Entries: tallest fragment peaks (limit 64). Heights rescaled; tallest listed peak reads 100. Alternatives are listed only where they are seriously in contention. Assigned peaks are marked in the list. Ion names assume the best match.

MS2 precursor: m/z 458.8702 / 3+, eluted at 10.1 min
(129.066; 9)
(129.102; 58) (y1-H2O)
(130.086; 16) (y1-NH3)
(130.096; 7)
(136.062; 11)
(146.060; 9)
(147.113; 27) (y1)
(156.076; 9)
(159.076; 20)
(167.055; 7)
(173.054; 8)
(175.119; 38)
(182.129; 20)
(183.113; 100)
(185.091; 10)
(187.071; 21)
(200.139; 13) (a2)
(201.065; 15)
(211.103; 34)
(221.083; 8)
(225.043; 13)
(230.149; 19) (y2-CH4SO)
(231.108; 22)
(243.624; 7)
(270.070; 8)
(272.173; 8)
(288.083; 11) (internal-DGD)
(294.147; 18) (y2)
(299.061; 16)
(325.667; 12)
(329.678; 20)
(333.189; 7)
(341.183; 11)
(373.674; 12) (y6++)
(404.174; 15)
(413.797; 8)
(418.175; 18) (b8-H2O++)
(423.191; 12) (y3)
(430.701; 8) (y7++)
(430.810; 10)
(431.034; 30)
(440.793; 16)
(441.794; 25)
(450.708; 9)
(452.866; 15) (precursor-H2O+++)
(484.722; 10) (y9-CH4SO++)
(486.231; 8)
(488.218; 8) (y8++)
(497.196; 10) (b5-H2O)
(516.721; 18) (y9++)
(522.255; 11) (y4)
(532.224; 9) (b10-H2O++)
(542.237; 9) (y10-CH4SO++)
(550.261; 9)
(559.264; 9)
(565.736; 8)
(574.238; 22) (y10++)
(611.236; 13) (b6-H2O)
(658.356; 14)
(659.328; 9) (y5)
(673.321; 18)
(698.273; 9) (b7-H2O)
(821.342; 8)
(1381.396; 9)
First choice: QVDGDNSHVEM[Oxidation]K (prob. 99%)
Mods: oxidation on M11
Formula: C54H87N17O23S
Theoretical neutral mass: 1373.5881 Da
Backbone bonds with an ion: 10 of 11
Protein's organism: Homo sapiens

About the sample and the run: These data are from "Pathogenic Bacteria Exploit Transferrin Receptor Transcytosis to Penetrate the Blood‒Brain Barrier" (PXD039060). The sample analysed here came from Homo sapiens. Experimental condition: strain: HBMEC (human brain microvascular endothelial cells). Proteolytic enzyme: trypsin. Fragmentation was carried out by HCD, with Q Exactive HF as the instrument.